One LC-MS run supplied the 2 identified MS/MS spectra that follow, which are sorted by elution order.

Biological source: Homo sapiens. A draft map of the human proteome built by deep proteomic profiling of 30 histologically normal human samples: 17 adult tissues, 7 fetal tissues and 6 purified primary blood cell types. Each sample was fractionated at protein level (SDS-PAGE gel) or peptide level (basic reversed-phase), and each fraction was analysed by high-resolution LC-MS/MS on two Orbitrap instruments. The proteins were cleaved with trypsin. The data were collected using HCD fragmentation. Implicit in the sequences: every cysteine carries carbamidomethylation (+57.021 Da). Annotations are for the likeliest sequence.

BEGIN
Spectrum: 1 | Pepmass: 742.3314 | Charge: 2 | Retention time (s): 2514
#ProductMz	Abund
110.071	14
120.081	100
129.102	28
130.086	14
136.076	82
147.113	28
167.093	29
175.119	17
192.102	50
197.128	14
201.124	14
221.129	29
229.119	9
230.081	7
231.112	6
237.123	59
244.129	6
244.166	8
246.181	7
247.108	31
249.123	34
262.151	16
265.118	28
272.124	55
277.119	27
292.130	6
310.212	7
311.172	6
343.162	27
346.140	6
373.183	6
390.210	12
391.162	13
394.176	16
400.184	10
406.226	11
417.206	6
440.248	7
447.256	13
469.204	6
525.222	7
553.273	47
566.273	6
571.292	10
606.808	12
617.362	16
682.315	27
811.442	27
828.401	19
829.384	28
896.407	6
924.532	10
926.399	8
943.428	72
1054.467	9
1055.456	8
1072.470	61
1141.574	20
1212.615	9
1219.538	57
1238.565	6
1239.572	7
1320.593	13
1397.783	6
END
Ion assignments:
m/z 175.119: y1 +R
m/z 262.151: y2 +S
m/z 390.210: y3 +Q
m/z 553.273: y4 +Y
m/z 682.315: y5 +Q[Deamidated]
m/z 829.384: y6 +F
m/z 943.428: y7 +N
m/z 1072.470: y8 +E
m/z 1219.538: y9 +F
m/z 1320.593: y10 +T
m/z 265.118: b2 +YT
m/z 373.183: y3-NH3
m/z 926.399: y7-NH3
m/z 1054.467: y8-H2O
m/z 247.108: b2-H2O
m/z 394.176: b3-H2O
m/z 237.123: a2
m/z 221.129: internal-TF-CO
m/z 231.112: internal-TF-H2O
m/z 249.123: internal-TF
m/z 277.119: internal-FE
m/z 292.130: internal-YQ
m/z 391.162: internal-FEN
m/z 120.081: Imm-F
m/z 136.076: Imm-Y
Hits:
- YTFENFQ[Deamidated]YQSR: 98%
Precursor error: +4.5 ppm
Cleavages seen: 10 of 10
Species: Homo sapiens
Observed mass: 1482.648 Da
Residues whose order the peaks leave open: none

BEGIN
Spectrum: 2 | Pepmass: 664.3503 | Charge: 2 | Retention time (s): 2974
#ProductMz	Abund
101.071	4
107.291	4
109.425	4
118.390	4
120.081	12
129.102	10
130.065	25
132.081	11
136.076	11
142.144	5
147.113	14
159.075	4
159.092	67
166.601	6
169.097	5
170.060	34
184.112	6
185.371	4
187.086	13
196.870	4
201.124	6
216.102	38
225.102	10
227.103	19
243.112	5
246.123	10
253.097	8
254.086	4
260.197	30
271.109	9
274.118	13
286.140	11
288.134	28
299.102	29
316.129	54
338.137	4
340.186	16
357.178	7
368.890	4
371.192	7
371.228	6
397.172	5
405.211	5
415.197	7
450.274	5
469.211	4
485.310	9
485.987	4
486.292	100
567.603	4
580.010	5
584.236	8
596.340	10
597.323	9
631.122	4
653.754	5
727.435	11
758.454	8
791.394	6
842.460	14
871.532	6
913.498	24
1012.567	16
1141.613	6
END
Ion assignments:
m/z 147.113: y1 +K
m/z 260.197: y2 +L
m/z 486.292: y4 +PQ[Deamidated]
m/z 727.435: y6 +LQ
m/z 842.460: y7 +D
m/z 913.498: y8 +A
m/z 1012.567: y9 +V
m/z 1141.613: y10 +E
m/z 316.129: b2 +WE
m/z 415.197: b3 +V
m/z 129.102: y1-H2O
m/z 371.228: y3-H2O
m/z 597.323: y5-NH3
m/z 288.134: a2
m/z 227.103: internal-PQ[Deamidated]
m/z 286.140: internal-VAD
m/z 340.186: internal-PQ[Deamidated]L
m/z 357.178: internal-DLQ
m/z 101.071: Imm-Q
m/z 159.092: Imm-W
Hits:
- WEVADLQPQ[Deamidated]LK: 98%
Precursor error: +3.1 ppm
Cleavages seen: 8 of 10
Species: Homo sapiens
Observed mass: 1326.686 Da
Residues whose order the peaks leave open: L6-Q7, P8-Q9